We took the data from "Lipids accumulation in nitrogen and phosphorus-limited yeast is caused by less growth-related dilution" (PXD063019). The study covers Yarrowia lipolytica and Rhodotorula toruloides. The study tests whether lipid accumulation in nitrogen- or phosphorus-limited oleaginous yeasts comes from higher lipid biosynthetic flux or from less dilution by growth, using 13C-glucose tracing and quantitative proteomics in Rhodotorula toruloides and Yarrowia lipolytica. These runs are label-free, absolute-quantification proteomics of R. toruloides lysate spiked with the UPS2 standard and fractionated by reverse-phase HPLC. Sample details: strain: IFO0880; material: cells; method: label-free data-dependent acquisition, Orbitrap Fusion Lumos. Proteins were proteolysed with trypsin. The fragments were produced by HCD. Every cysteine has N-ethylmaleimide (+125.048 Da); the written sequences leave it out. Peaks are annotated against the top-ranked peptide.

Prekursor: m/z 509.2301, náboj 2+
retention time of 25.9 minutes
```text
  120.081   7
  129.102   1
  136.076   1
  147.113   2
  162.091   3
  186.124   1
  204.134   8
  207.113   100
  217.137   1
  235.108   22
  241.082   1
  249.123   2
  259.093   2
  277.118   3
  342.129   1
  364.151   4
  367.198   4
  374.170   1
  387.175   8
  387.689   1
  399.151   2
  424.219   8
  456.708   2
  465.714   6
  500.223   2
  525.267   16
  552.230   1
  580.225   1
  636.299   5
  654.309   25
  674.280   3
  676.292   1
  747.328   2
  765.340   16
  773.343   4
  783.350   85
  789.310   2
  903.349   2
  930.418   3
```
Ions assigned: 147.113 is y1, 204.134 is y2, 367.198 is y3, 424.219 is y4, 525.267 is y5, 654.309 is y6, 783.350 is y7, 930.418 is y8, 465.714 is y8++, 235.108 is b2, 364.151 is b3, 129.102 is y1-H2O, 186.124 is y2-H2O, 636.299 is y6-H2O, 765.340 is y7-H2O, 456.708 is y8-H2O++, 207.113 is a2, 500.223 is precursor-H2O++, 241.082 is int EE-H2O, 249.123 is int FE-CO, 259.093 is int EE, 277.118 is int FE, 120.081 is Imm-F, 136.076 is Imm-Y
Best hit: SFEETGYGK
Confidence: 0.99
PTMs: none
Formula: C45H64N10O17
Precursor error: +0.5 ppm
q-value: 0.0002
Precursor neutral mass: 1016.446 Da
Order not fixed by the main ion series: none